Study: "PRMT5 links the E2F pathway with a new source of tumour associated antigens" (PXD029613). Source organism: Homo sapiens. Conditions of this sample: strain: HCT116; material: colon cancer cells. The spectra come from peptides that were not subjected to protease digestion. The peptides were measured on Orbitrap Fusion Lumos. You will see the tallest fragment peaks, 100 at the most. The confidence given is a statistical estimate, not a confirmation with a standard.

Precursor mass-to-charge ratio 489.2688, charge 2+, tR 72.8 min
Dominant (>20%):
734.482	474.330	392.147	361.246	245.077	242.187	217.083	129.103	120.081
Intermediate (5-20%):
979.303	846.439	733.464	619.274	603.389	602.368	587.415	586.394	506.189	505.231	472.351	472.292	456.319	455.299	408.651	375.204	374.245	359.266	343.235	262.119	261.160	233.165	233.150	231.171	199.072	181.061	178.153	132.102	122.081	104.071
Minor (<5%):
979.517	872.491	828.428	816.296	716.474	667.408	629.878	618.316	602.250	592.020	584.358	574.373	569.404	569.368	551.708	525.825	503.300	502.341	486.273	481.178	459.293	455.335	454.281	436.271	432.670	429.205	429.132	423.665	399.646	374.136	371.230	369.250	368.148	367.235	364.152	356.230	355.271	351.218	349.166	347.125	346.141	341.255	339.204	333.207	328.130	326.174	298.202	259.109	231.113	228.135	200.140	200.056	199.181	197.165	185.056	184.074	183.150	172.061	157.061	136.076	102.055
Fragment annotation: 132.102 [y(1) +L], 231.171 [y(2) +V], 359.266 [y(3) +K], 472.351 [y(4) +I], 586.394 [y(5) +N], 733.464 [y(6) +F], 367.235 [y(6)++], 245.077 [b(2) +DE], 392.147 [b(3) +F], 506.189 [b(4) +N], 619.274 [b(5) +I], 846.439 [b(7) +KV], 341.255 [y(3)-H2O], 569.368 [y(5)-NH3], 374.136 [b(3)-H2O], 602.250 [b(5)-NH3], 828.428 [b(7)-H2O], 217.083 [a(2)], 364.152 [a(3)], 200.140 [int NI-CO], 228.135 [int NI], 242.187 [int IK], 262.119 [int FN], 356.230 [int NIK], 375.204 [int FNI], 455.299 [int NIKV], 503.300 [int FNIK], 102.055 [imm. E], 120.081 [imm. F]
Top hit: DEFNIKVL
Probability correct: 98%
Could also be: none
Elemental formula: C45H72N10O14
Calculated monoisotopic mass: 976.5229 Da
Precursor error: +0.1 ppm
Matched intensity: 51%
Cleavages seen: 6 of 7
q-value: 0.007
Organism: Homo sapiens
Residues the ladder does not order: D1-E2